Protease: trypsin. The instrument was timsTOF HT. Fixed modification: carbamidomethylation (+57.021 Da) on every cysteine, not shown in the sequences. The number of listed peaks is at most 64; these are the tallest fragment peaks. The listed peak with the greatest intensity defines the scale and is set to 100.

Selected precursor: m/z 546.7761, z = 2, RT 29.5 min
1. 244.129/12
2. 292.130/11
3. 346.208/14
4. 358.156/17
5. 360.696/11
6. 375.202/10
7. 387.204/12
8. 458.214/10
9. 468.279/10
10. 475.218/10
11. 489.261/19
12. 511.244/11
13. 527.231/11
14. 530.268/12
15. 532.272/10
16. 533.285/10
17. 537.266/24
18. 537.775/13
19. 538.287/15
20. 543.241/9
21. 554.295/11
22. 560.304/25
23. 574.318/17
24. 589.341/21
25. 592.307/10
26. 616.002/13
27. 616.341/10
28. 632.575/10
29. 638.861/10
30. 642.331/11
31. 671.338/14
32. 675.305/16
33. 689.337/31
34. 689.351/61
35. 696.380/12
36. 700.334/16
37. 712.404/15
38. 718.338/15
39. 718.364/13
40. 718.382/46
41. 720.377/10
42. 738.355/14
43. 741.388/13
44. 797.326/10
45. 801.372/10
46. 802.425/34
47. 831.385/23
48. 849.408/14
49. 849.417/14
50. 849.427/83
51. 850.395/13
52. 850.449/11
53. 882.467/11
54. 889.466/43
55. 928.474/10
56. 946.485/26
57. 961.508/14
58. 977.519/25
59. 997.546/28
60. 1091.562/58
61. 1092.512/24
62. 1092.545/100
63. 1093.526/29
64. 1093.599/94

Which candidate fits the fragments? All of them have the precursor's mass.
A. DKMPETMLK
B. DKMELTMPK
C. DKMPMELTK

Selected: B, DKMELTMPK.

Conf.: 99%
Ions assigned: y3 375.202, y5 589.341, y6 718.382, y7 849.417, y8 977.519, y8^2 489.261, b2 244.129, b6 718.338, b6-H2O 700.334, b7-H2O 831.385, p-H2O^2 537.775, p 1092.545